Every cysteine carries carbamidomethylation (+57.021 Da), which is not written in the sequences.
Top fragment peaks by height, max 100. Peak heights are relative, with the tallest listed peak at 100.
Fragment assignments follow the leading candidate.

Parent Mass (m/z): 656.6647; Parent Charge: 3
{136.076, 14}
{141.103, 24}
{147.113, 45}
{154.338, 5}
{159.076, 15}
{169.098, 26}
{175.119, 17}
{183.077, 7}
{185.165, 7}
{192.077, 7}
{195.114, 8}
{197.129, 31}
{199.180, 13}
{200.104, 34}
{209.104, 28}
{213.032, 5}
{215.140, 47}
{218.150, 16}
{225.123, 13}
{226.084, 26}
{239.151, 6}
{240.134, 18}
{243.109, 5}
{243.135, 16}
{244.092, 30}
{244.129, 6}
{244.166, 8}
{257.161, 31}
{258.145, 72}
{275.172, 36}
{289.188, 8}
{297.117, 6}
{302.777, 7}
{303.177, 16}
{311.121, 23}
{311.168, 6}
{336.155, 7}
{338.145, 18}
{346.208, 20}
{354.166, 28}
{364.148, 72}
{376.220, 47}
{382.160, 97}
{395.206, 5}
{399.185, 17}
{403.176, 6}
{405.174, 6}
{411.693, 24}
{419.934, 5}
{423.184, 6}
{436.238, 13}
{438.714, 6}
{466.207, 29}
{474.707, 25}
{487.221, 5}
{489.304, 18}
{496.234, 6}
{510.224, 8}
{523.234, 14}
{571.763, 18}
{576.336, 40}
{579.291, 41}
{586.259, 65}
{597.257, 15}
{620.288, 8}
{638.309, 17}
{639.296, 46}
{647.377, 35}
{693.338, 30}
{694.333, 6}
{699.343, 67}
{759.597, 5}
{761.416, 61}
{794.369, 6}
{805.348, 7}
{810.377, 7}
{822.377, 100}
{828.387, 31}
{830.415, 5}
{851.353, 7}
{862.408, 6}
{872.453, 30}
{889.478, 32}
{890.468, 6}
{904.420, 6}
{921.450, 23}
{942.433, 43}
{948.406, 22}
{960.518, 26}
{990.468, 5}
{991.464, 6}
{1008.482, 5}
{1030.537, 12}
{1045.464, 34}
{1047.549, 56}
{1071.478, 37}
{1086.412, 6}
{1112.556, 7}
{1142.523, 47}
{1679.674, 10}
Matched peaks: y1 147.113; y2 218.150; y3 289.188; y4 376.220; y5 489.304; y6 576.336; y7 647.377; y8 761.416; y9 889.478; y10 960.518; y11 1047.549; b2 209.104; b3 338.145; b4 466.207; b5 579.291; b6 693.338; b7 822.377; b7(2+) 411.693; b8 921.450; b9 1008.482; y9-NH3 872.453; y9-H2O(2+) 436.238; y11-NH3 1030.537; b7-NH3 805.348; b7-NH3(2+) 403.176; b8-NH3 904.420; b9-H2O 990.468; b9-NH3 991.464; b9-NH3(2+) 496.234; int(VSA-H2O) 240.134; int(VSA) 258.145
Possible identities:
1) AHEQLNEVSAQNASISAAK (prob. 0.99)
PTMs: none
Molecular formula: C81H134N26O31
Theoretical neutral mass: 1966.9708 Da
Share of listed intensity explained: 39%
Bond coverage: 17 of 18
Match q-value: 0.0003
Cleavage: one end was not made by the enzyme

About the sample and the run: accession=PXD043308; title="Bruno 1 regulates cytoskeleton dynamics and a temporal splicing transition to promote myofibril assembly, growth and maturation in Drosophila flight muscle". The sample was sourced from Drosophila melanogaster. Conditions of this sample: material: flight muscle. Protein cleavage by trypsin. Instrument: Q Exactive HF, HCD.